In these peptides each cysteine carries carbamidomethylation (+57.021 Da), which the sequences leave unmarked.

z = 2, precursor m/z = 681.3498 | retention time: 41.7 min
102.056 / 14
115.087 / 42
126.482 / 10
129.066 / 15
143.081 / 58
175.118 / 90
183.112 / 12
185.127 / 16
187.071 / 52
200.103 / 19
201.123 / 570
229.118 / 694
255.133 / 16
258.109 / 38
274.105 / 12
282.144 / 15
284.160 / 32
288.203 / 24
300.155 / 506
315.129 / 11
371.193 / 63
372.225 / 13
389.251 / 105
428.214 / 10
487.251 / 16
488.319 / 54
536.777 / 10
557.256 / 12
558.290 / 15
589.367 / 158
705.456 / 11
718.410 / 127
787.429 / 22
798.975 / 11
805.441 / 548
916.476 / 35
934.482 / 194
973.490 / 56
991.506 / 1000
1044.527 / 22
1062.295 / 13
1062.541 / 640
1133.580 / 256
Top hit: DLAAGESETVTLR 0.99
Theoretical neutral mass: 1360.6834 Da
Precursor mass error: +1.2 ppm
Intensity explained: 98%
Cleavages seen: 11 of 12
Measured neutral mass: 1360.685 Da
Assignments:
102.056	immonium E
115.087	internal-AA-CO
129.066	internal-AG
143.081	internal-AA
175.118	y1
185.127	internal-LA
187.071	internal-GE
200.103	internal-AAG
201.123	a2
229.118	b2
258.109	internal-AGE
274.105	internal-GES
282.144	b3-H2O
288.203	y2
300.155	b3
371.193	b4
372.225	y3-NH3
389.251	y3
428.214	b5
487.251	y9-H2O^2
488.319	y4
557.256	b6
558.290	y11-H2O^2
589.367	y5
718.410	y6
787.429	y7-H2O
805.441	y7
916.476	y8-H2O
934.482	y8
973.490	y9-H2O
991.506	y9
1044.527	y10-H2O
1062.541	y10
1133.580	y11

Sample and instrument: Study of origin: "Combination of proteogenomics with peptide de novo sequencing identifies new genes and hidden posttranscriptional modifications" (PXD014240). This one is from Sordaria macrospora. Conditions of this sample: strain: R19027 (wild type); genotype: wild type; genome: PRJNA391581; material: mycelium; time: 7 days; medium: BMM liquid medium; method: trypsin digestion, pH 8. For digestion, trypsin was used.